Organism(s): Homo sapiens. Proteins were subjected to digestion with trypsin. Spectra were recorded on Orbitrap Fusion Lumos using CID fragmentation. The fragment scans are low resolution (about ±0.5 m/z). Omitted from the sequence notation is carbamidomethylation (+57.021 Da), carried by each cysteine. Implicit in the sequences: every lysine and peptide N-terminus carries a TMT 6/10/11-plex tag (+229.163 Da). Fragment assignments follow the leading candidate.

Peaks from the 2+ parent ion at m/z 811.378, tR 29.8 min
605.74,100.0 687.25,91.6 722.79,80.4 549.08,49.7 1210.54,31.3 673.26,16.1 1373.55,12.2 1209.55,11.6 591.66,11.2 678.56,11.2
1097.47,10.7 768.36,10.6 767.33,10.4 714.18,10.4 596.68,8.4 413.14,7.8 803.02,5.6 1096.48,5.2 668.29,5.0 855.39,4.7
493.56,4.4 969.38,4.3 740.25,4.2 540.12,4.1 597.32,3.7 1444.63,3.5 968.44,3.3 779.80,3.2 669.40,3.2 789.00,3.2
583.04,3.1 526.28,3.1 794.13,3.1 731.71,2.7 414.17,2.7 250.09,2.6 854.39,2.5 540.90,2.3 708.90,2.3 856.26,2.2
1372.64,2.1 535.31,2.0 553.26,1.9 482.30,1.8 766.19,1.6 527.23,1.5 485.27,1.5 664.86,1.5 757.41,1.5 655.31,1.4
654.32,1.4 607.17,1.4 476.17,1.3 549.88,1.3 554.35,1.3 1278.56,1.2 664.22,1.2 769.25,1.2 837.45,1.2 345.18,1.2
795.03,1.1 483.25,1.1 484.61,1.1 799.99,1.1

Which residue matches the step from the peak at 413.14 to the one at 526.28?
The two peaks differ by 113.14; this matches leucine or isoleucine (L/I), residue mass 113.08.

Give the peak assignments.
605.74 is b9++ | 687.25 is b10++ | 722.79 is b11++ | 549.08 is b8++ | 1209.55 is b9 | 768.36 is y6 | 767.33 is b5 | 413.14 is y3 | 1096.48 is b8 | 668.29 is b4 | 855.39 is y7 | 968.44 is b7 | 526.28 is y4 | 414.17 is y3 isotope | 250.09 is y2 | 854.39 is b6 | 856.26 is y7 isotope | 1372.64 is b10 | 553.26 is b3 | 769.25 is y6 isotope | 345.18 is b1

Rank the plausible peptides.
DHADVSNQLYAC (confidence 99%)